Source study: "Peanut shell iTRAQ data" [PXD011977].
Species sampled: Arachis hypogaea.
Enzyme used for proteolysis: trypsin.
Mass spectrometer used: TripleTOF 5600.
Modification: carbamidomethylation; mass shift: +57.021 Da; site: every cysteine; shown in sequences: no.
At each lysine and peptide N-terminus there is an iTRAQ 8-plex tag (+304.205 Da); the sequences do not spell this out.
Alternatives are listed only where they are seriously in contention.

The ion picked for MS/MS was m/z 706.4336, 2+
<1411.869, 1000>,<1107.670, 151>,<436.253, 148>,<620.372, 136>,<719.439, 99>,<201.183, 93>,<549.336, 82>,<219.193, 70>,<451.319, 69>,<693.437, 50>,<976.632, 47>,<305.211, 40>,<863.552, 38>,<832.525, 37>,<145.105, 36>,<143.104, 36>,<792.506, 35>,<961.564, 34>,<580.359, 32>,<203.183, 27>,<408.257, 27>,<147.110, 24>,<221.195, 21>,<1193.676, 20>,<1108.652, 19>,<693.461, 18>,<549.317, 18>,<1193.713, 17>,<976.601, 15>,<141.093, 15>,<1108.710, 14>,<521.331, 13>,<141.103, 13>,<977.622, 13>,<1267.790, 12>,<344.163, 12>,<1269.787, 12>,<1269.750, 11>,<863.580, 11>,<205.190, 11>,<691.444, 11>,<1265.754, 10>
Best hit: MLAVLEK
Estimated confidence: 0.99
Mods: only the fixed ones | Molecular formula: C50[13C]14H114N14[15N]2O16S | Monoisotopic mass: 1410.8730 Da | Mass error: -14.4 ppm | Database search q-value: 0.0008 | Measured neutral mass: 1410.853 Da | Residues the ladder does not order: none
Assignments:
- 305.211: intact tag
- 408.257: a_1
- 436.253: b_1
- 451.319: y_1
- 549.336: b_2
- 580.359: y_2
- 620.372: b_3
- 691.444: a_4
- 693.437: y_3
- 719.439: b_4
- 792.506: y_4
- 832.525: b_5
- 863.552: y_5
- 961.564: b_6
- 976.632: y_6
- 1411.869: precursor